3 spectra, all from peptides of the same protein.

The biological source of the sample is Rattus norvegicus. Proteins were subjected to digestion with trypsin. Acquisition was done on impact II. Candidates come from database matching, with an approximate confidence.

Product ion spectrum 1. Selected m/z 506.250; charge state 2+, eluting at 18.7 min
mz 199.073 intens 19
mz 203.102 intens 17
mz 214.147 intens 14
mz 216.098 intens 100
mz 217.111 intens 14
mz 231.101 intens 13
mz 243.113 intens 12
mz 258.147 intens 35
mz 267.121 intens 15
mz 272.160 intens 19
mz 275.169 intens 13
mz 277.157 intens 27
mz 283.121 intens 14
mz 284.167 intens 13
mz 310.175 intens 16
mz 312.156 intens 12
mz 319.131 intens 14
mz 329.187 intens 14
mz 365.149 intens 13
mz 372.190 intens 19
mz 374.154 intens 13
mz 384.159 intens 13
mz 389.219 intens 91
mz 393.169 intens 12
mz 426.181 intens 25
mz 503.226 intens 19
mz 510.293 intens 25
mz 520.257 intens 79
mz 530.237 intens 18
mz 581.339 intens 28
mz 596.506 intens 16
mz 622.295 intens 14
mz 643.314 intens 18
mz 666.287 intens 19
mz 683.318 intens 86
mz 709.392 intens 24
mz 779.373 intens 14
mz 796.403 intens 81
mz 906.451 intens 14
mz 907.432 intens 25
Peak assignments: 275.169 y(2) | 389.219 y(3) | 520.257 y(4) | 683.318 y(5) | 796.403 y(6) | 216.098 b(2) | 329.187 b(3) | 258.147 y(2)-17 | 372.190 y(3)-17 | 503.226 y(4)-17 | 666.287 y(5)-17 | 779.373 y(6)-17 | 907.432 y(7)-17 | 199.073 b(2)-17 | 312.156 b(3)-17 | 277.157 internal-LY
ID: SQLYMNQK (confidence 0.99)

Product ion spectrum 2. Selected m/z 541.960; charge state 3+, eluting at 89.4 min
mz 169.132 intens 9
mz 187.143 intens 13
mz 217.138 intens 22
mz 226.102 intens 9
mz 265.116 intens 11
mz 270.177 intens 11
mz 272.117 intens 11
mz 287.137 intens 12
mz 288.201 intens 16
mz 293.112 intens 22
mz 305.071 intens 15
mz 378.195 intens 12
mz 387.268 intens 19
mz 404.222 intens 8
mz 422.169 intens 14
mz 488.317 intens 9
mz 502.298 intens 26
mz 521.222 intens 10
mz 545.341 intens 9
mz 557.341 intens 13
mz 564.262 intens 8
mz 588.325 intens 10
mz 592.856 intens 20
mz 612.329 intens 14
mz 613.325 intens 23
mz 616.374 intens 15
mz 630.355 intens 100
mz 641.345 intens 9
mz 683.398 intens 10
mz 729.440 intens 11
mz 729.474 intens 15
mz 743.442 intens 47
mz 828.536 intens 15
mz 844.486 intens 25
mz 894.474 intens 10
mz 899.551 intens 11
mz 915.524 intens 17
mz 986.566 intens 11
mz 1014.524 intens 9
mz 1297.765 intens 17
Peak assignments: 288.201 y(2) | 387.268 y(3) | 502.298 y(4) | 630.355 y(5) | 743.442 y(6) | 844.486 y(7) | 915.524 y(8) | 986.566 y(9) | 592.856 y(11)^2+ | 293.112 b(2) | 613.325 y(5)-17 | 422.169 b(3)-18 | 265.116 a(2)
ID: EYFVVAATLQDVIR (confidence 0.99)

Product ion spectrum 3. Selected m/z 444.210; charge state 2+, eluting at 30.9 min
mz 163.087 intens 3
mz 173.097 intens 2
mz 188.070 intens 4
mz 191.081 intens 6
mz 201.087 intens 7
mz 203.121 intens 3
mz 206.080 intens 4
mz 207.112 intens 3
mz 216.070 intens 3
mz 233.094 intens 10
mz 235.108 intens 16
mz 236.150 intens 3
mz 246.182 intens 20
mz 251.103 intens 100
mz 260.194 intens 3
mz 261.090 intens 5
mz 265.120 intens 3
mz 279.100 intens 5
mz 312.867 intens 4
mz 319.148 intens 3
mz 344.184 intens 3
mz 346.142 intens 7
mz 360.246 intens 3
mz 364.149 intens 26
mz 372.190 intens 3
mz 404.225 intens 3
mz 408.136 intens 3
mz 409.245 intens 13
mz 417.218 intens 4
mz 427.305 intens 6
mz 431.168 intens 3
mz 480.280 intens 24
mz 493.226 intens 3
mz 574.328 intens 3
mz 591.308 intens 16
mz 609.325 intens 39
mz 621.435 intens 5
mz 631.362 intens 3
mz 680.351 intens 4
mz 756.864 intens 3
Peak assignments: 246.182 y(2) | 409.245 y(3) | 480.280 y(4) | 609.325 y(5) | 279.100 b(2) | 408.136 b(3) | 591.308 y(5)-18 | 261.090 b(2)-18 | 251.103 a(2) | 201.087 internal-EA | 207.112 internal-AY-28 | 235.108 internal-AY | 346.142 internal-YEA-18 | 364.149 internal-YEA
ID: DYEAYVK (confidence 0.90)

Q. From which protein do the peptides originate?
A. Glycogen phosphorylase, liver form (Pygl, P09811).

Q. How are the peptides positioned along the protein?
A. EYFVVAATLQDVIR (297-310), DYEAYVK (777-783), SQLYMNQK (789-796).

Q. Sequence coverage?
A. 29 of 850 residues (3%).